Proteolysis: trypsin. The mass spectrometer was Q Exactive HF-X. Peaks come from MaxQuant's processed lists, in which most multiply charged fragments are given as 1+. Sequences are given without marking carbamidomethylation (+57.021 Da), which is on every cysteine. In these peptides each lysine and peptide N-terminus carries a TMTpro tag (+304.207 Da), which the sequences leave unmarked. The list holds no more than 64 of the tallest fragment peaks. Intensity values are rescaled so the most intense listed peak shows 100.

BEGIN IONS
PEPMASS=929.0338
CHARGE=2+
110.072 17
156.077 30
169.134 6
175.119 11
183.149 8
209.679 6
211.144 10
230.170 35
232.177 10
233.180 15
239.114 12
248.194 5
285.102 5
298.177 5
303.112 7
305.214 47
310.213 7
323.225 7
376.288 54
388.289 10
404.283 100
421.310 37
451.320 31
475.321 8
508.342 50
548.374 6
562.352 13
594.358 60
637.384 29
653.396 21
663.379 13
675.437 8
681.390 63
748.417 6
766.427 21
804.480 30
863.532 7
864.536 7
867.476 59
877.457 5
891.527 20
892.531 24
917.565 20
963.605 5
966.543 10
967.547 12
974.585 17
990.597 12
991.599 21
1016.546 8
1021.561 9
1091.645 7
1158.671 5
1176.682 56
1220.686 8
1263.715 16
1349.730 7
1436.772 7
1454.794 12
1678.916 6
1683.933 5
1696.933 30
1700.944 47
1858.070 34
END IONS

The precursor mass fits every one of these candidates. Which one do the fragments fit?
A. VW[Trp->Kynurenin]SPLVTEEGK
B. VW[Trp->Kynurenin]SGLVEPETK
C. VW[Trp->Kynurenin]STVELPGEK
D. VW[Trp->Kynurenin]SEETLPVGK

It's A: VW[Trp->Kynurenin]SPLVTEEGK.

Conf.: 0.90
Interpreted peaks:
- y1, 451.320
- y2, 508.342
- y3, 637.384
- y4, 766.427
- y5, 867.476
- y6, 966.543
- y8, 1176.682
- y9, 1263.715
- b1, 404.283
- b2, 594.358
- b3, 681.390
- b5, 891.527
- b6, 990.597
- b7, 1091.645
- b8, 1220.686
- b9, 1349.730
- y4-H2O, 748.417
- y8-H2O, 1158.671
- y10-NH3, 1436.772
- b3-H2O, 663.379
- a1, 376.288
- a3, 653.396
- a5, 863.532
- int PL-CO, 183.149
- int PL, 211.144
- int SPL, 298.177
- int PLV, 310.213
- cleaved tag, 305.214
- a5 isotope, 864.536
- y6 isotope, 967.547